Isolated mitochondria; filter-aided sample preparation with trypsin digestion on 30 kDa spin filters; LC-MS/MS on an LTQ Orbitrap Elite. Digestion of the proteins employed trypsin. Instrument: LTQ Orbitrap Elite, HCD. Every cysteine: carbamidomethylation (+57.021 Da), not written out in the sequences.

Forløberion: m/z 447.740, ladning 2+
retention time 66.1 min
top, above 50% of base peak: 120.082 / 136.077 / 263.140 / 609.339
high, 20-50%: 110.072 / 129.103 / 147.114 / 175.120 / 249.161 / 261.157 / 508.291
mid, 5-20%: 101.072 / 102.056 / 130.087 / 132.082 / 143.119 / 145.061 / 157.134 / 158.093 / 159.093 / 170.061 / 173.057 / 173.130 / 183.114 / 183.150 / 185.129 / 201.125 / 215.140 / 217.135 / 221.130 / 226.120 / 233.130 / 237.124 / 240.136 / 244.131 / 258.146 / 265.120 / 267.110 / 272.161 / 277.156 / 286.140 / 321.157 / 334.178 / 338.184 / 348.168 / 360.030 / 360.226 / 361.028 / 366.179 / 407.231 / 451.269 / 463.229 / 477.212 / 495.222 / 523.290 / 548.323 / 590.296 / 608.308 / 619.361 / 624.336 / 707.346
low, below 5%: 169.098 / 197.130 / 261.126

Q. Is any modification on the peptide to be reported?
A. No modification to report.

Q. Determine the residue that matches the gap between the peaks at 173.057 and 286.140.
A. Gap 113.083: leucine or isoleucine (L/I), residue mass 113.084.

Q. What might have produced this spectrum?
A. DGLTGLYR (0.99)

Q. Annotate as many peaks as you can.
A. [(136.077, "Imm-Y"), (145.061, "a2"), (158.093, "y1-NH3"), (173.057, "b2"), (175.120, "y1"), (258.146, "a3"), (272.161, "internal GLT"), (286.140, "b3"), (321.157, "y2-NH3"), (334.178, "internal GLY"), (338.184, "y2"), (451.269, "y3"), (508.291, "y4"), (609.339, "y5")]

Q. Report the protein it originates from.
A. Mitochondrial thiamine pyrophosphate carrier 1 (CRC1, Q5A967), residues 58 to 65.

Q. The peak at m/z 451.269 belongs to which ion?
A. m/z 451.269 is labelled y3, which refers to the last 3 residues (LYR), charge 1+.

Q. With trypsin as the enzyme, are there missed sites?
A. It has none.